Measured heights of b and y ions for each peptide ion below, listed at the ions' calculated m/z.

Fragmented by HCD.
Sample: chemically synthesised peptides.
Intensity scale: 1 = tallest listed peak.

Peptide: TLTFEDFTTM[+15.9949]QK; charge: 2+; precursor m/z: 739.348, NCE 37
215.1390 1.000 "b2+"
422.2068 0.355 "y3+"
523.2545 0.333 "y4+"
624.3021 0.278 "y5+"
886.3975 0.244 "y7+"
316.1867 0.233 "b3+"
771.3705 0.211 "y6+"
1015.4401 0.211 "y8+"
275.1714 0.178 "y2+"
147.1128 0.089 "y1+"
1162.5085 0.089 "y9+"
1263.5562 0.089 "y10+"
463.2551 0.011 "b4+"

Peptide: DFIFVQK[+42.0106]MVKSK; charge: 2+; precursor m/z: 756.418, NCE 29
1136.6497 1.000 "y9+"
263.1026 0.880 "b2+"
376.1867 0.740 "b3+"
989.5812 0.660 "y8+"
890.5128 0.560 "y7+"
568.8284 0.520 "y9++"
625.3705 0.480 "y10++"
234.1448 0.340 "y2+"
523.2551 0.300 "b4+"
762.4542 0.280 "y6+"
362.2398 0.270 "y3+"
147.1128 0.160 "y1+"
1249.7336 0.160 "y10+"
592.3487 0.140 "y5+"
461.3082 0.120 "y4+"
622.3235 0.120 "b5+"
920.4876 0.120 "b7+"
495.2943 0.110 "y8++"
1150.5966 0.100 "b9+"
698.9047 0.080 "y11++"
1051.5281 0.080 "b8+"
1365.7235 0.070 "b11+"
750.3821 0.030 "b6+"

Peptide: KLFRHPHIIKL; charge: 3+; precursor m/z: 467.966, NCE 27
571.8509 1.000 "b9++"
515.3089 0.760 "b8++"
360.7420 0.600 "y6++"
635.8984 0.510 "b10++"
580.8562 0.480 "y9++"
637.3983 0.470 "y10++"
682.4147 0.470 "b5+"
132.1019 0.360 "y1+"
458.7668 0.350 "b7++"
260.1969 0.280 "y2+"
242.1863 0.090 "b2+"
341.7110 0.090 "b5++"
486.3650 0.090 "y4+"
373.2809 0.080 "y3+"
545.3558 0.060 "b4+"
623.4239 0.060 "y5+"
1029.6105 0.060 "b8+"
312.2156 0.050 "y5++"
390.2374 0.040 "b6++"
916.5264 0.040 "b7+"
720.4767 0.030 "y6+"
429.2714 0.010 "y7++"
779.4675 0.010 "b6+"

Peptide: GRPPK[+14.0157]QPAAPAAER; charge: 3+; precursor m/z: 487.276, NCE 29
782.4155 1.000 "y8+"
339.7059 0.880 "b6++"
543.2885 0.800 "y5+"
623.8488 0.620 "y12++"
614.3256 0.370 "y6+"
459.2694 0.360 "b9++"
214.1299 0.310 "b2+"
391.7114 0.280 "y8++"
423.7509 0.270 "b8++"
550.3460 0.270 "b5+"
678.4045 0.240 "b6+"
272.1479 0.190 "y5++"
685.3628 0.180 "y7+"
175.1190 0.170 "y1+"
388.2323 0.140 "b7++"
275.6766 0.100 "b5++"
643.3542 0.100 "b13++"
578.8329 0.080 "b12++"
446.2358 0.070 "y4+"
917.5316 0.070 "b9+"
575.3224 0.060 "y11++"
311.1826 0.040 "b3+"
910.4741 0.040 "y9+"
526.7960 0.030 "y10++"
507.7958 0.020 "b10++"
408.2354 0.010 "b4+"

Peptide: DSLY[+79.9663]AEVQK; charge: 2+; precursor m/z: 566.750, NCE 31
817.3492 1.000 "y6+"
465.7202 0.500 "y7++"
574.3195 0.460 "y5+"
930.4332 0.220 "y7+"
275.1714 0.190 "y2+"
203.0663 0.180 "b2+"
374.2398 0.180 "y3+"
147.1128 0.140 "y1+"
503.2824 0.120 "y4+"
509.2363 0.070 "y8++"
559.1800 0.060 "b4+"
316.1503 0.050 "b3+"
759.2597 0.030 "b6+"
630.2171 0.020 "b5+"
858.3281 0.010 "b7+"

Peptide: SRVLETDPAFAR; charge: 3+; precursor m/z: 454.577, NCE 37
561.3143 1.000 "y5+"
464.2616 0.670 "y4+"
393.2245 0.470 "y3+"
801.4101 0.400 "b7+"
585.3355 0.380 "b5+"
456.2929 0.350 "b4+"
281.1608 0.280 "y5++"
175.1190 0.250 "y1+"
343.2088 0.170 "b3+"
244.1404 0.160 "b2+"
246.1561 0.100 "y2+"
686.3832 0.060 "b6+"
676.3413 0.020 "y6+"

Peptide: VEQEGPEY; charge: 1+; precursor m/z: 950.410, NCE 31
408.1765 1.000 "y3+"
465.1980 0.610 "y4+"
357.1768 0.310 "b3+"
229.1183 0.180 "b2+"
486.2195 0.130 "b4+"
543.2409 0.120 "b5+"
722.2991 0.120 "y6+"
594.2406 0.100 "y5+"
311.1237 0.080 "y2+"
769.3363 0.040 "b7+"

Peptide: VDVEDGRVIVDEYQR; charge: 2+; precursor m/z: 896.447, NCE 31
789.3995 1.000 "y13++"
617.8306 0.727 "y10++"
595.2834 0.455 "y4+"
1197.6110 0.273 "b11+"
175.1190 0.182 "y1+"
675.3441 0.182 "y11++"
466.2408 0.136 "y3+"
710.3104 0.091 "y5+"
922.4629 0.091 "y7+"
1021.5313 0.091 "y8+"
1326.6536 0.091 "b12+"
215.1026 0.045 "b2+"
771.3632 0.045 "b7+"
809.3788 0.045 "y6+"
983.5156 0.045 "b9+"